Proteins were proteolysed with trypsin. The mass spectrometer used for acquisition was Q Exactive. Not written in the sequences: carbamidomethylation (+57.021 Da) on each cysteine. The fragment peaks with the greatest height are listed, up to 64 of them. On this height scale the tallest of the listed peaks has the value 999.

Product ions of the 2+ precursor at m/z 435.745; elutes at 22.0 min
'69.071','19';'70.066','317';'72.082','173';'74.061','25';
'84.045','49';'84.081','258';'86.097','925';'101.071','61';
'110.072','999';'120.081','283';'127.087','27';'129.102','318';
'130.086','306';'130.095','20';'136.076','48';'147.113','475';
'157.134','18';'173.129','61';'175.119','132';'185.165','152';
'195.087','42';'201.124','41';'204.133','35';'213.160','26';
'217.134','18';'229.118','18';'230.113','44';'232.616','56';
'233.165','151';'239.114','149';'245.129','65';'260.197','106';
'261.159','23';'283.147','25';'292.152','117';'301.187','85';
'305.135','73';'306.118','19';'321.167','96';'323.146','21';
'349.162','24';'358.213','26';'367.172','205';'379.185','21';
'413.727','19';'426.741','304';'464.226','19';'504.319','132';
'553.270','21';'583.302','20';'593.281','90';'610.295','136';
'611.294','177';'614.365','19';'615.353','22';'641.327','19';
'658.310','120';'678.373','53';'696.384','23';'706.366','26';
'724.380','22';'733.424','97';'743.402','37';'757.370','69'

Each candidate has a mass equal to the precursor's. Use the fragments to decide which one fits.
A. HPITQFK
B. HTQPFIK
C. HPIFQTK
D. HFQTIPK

B
The b and y ion matches total 3 for A, 10 for B, 3 for C and 3 for D.

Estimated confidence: 0.99
Peak annotations: imm. P (70.066), imm. T (74.061), imm. Q-NH3 (84.045), imm. K-NH3 (84.081), imm. L/I (86.097), imm. Q (101.071), imm. H (110.072), imm. F (120.081), y1-H2O (129.102), y1-NH3 (130.086), y1 (147.113), internal-PF-CO (217.134), internal-TQ (230.113), b4^2 (232.616), internal-FI-CO (233.165), b2 (239.114), internal-PF (245.129), y2 (260.197), internal-FI (261.159), b3-H2O (349.162), y6-H2O^2 (358.213), b3 (367.172), p-H2O^2 (426.741), b4 (464.226), y4 (504.319), a5 (583.302), b5-H2O (593.281), b5 (611.294), y5-NH3 (615.353), a6 (696.384), b6-H2O (706.366), b6 (724.380), y6 (733.424)